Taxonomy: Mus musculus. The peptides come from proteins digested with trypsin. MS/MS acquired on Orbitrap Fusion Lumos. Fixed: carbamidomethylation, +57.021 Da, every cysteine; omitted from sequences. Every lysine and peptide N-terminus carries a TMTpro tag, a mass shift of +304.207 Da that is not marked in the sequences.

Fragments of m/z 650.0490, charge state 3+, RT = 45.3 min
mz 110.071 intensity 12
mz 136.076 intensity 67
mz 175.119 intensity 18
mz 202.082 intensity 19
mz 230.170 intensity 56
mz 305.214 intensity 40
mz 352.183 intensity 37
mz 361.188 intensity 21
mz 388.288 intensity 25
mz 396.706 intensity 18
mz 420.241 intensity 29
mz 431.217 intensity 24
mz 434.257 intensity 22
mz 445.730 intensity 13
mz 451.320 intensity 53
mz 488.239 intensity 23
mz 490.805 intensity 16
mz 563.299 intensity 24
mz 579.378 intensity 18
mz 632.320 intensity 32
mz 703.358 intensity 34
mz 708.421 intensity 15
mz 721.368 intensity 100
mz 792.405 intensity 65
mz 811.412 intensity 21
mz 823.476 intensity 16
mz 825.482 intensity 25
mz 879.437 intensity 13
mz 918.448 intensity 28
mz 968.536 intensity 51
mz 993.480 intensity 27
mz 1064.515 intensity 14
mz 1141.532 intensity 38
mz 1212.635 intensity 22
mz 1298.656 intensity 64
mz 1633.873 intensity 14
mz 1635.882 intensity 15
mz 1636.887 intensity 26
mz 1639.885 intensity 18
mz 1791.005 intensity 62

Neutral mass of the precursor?
The expression (m/z − 1.00728) × 3 evaluates to 1947.125 Da.

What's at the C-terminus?
Lysine, K.

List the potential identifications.
DKQPYEQK [confident]

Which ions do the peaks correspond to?
136.076 = immonium Y | 451.320 = y1 | 968.536 = y5 | 305.214 = tag ion | 420.241 = b1 | 579.378 = y2 | 490.805 = b3 2+ | 708.421 = y3

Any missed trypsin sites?
Cleavage was missed after K2, for a total of 1.

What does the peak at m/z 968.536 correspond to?
Ion: y5. m/z: 968.536. Corresponds to the last 5 residues (PYEQK), charge 1+.

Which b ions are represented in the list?
b1 and b3.

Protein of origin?
High mobility group protein B2 (Hmgb2, P30681), residues 140 to 147.